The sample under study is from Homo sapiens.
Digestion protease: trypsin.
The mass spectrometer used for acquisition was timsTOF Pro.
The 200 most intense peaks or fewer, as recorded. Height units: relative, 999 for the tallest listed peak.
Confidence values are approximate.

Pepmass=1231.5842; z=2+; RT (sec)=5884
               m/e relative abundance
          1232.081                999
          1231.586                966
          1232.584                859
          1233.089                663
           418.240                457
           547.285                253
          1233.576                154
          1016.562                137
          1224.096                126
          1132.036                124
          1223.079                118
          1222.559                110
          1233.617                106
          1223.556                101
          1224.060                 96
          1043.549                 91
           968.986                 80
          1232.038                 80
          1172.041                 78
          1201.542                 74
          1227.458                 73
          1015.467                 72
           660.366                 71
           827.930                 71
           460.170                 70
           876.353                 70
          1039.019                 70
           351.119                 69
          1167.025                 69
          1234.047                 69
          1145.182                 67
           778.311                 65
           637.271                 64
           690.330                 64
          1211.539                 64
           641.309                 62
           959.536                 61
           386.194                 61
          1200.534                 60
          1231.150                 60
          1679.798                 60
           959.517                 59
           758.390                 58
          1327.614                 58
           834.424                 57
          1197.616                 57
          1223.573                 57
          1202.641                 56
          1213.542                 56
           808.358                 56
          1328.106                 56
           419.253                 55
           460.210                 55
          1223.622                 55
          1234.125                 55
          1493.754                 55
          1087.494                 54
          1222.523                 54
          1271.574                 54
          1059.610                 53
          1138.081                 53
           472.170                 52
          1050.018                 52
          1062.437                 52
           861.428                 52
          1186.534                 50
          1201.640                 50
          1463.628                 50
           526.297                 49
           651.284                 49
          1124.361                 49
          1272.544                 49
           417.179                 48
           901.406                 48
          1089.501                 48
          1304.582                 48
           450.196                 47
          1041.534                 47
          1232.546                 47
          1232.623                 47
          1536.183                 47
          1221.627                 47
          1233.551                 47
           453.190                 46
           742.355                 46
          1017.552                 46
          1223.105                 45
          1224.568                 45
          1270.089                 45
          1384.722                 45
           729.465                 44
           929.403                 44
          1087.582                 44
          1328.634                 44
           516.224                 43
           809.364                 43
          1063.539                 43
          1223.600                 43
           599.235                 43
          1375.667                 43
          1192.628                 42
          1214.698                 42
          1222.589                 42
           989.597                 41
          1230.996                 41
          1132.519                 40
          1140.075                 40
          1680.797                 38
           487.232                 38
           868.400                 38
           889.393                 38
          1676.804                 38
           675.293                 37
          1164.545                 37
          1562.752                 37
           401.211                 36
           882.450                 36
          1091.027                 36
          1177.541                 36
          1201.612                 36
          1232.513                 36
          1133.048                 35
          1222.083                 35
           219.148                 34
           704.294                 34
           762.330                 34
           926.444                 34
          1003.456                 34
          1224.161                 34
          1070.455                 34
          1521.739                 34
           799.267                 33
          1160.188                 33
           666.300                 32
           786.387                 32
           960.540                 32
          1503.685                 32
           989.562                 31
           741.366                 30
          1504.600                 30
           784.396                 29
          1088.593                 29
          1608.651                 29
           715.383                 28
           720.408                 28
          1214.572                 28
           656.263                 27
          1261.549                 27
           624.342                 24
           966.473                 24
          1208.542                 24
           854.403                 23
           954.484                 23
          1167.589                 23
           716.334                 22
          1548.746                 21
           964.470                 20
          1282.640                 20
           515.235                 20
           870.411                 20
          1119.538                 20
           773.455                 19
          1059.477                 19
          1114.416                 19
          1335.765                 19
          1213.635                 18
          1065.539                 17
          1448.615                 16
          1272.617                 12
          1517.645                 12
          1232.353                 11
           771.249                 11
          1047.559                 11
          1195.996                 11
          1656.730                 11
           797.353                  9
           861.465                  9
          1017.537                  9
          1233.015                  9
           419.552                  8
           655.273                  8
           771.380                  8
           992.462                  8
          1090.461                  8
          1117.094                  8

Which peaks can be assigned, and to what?
401.211 = y4-NH3+ | 417.179 = int. WTE | 418.240 = y4+ | 487.232 = b4+ | 547.285 = y5+ | 599.235 = b5-NH3+ | 655.273 = b6-H2O+ | 656.263 = b6-NH3+ | 660.366 = y6+ | 758.390 = a7+ | 773.455 = y7+ | 786.387 = b7+ | 901.406 = b8+ | 959.536 = y8+ | 960.540 = y8+ M+1 | 1016.562 = y9+ | 1070.455 = b9-NH3+ | 1087.494 = b9+ | 1087.582 = y10+ | 1088.593 = y10+ M+1 | 1132.036 = y19++ | 1201.640 = y11+ | 1202.641 = y11+ M+1 | 1222.559 = p-H2O++ | 1223.079 = p-NH3++ | 1223.573 = p-NH3++ M+1 | 1231.586 = p++ | 1232.081 = p++ M+1 | 1261.549 = b10+ | 1375.667 = y12+ | 1676.804 = y14+

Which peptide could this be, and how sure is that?
QAWTEGLDWC[+71.0371]NAGWLLEGSVR, probability 99%

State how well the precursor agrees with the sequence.
The calculated m/z equals 1231.5815; accordingly, the error equals +2.2 ppm.

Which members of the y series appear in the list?
y4, y5, y6, y7, y8, y9, y10, y11, y12, y14 and y19.